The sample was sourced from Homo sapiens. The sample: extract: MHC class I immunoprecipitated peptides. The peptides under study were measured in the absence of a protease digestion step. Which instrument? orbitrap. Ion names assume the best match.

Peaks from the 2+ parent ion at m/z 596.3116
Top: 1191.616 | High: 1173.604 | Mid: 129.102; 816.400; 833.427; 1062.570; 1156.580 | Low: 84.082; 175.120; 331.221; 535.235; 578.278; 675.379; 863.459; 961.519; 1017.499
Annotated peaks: y1 +R at 175.120; y2 +R at 331.221; y6 at 833.427; y7 +K at 961.519; y8 +T at 1062.570; b8 at 1017.499; y6-NH3 at 816.400; p at 1191.616; imm(K-NH3) at 84.082
Matches:
#1 ETKPEFERR: 99%
Modifications: none | Monoisotopic mass: 1190.6044 Da | Precursor mass error: +3.6 ppm | Intensity explained: 74% | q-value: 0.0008 | Species: Homo sapiens | Measured neutral mass: 1190.609 Da | Order taken from the database: P4-E7